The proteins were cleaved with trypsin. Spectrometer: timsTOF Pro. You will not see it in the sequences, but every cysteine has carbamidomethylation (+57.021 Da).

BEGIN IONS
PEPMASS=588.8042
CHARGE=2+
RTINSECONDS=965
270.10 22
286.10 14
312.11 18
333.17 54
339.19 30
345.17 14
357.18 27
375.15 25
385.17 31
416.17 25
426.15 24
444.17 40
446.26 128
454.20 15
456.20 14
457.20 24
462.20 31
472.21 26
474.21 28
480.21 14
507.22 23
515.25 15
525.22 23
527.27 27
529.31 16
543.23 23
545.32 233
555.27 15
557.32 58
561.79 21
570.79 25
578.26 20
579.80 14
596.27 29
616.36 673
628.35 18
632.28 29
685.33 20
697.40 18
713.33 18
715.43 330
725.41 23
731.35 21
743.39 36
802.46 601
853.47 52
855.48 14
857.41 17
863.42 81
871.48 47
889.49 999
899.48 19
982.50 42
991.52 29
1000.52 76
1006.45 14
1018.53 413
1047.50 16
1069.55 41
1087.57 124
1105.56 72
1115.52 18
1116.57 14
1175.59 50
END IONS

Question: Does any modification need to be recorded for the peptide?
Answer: No, none to report.

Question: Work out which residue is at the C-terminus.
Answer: K, lysine.

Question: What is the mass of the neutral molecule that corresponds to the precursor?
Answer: Using (m/z − 1.00728) × 2, the mass is 1175.594 Da.

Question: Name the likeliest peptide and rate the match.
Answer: ASESSVAVLGEK
P(correct): 99%

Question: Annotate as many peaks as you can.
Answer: 333.17 -> y3; 446.26 -> y4; 545.32 -> y5; 616.36 -> y6; 715.43 -> y7; 802.46 -> y8; 889.49 -> y9; 1018.53 -> y10; 1105.56 -> y11; 375.15 -> b4; 632.28 -> b7; 731.35 -> b8; 871.48 -> y9-H2O; 1000.52 -> y10-H2O; 1087.57 -> y11-H2O; 270.10 -> b3-H2O; 444.17 -> b5-H2O; 543.23 -> b6-H2O; 579.80 -> precursor-H2O²⁺